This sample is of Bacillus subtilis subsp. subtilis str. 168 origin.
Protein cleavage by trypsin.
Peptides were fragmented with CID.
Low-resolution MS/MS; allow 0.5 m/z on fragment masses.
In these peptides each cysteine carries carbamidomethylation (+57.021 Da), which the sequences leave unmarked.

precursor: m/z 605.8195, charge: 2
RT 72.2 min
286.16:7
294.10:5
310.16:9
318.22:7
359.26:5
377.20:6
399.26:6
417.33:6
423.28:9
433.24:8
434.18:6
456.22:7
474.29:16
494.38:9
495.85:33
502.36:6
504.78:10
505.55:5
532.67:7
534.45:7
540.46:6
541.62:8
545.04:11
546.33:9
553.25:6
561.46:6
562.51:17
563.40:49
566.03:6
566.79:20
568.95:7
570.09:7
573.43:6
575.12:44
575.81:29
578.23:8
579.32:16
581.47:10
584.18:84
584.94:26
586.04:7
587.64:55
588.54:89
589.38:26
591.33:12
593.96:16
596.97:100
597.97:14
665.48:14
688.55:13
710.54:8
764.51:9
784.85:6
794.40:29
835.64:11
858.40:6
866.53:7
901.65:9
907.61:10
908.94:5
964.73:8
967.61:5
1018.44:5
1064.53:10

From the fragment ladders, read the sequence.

The uncharged mass of the precursor at m/z 605.8195 (2+) is 1209.624 Da.

y series | from C-terminus | start H2O + H+ (19.018):
y2 310.16: +291.14 = a gap that fits C(+57.02) + M, or K/Q + Y (order open)
y3 423.28: +113.12 = L/I
y4 494.38: +71.10 = A
y 665.48: +171.10 = a gap that fits G + N (order open)
y 794.40: +128.92 = E
y 907.61: +113.21 = L/I
From: last y ion; to: whole peptide (MH+); difference: 303.02 = a gap that fits F + R, or M(+15.99) + R (order open)

Start at 1.007 (a proton) and follow the b series from the N-terminus:
b 417.33: +416.32 = a stretch of undetermined residues
b 546.33: +129.00 = E
b 901.65: +355.32 = a stretch of undetermined residues
b 1064.53: +162.88 = Y
MH+ less water exceeds the last b ion by 128.09, corresponding to K/Q

These steps get as far as {303.02}LE{171.10}ALY(K/Q), leaving the gaps open. Any L could be I.

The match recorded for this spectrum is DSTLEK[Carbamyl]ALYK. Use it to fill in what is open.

303.02 = DST (calculated 303.107)
171.10 = K[Carbamyl] (calculated 171.101)
Total: 1209.624 Da calculated, 1209.624 Da from the precursor.

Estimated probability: 90%
What each peak is:
596.97  precursor-H2O++
495.85  y8-H2O++
794.40  y6
665.48  y5
504.78  y8++
907.61  y7
1064.53  b9
901.65  b8
310.16  y2
423.28  y3
494.38  y4
546.33  b5
286.16  b3-H2O
399.26  b4-H2O
417.33  b4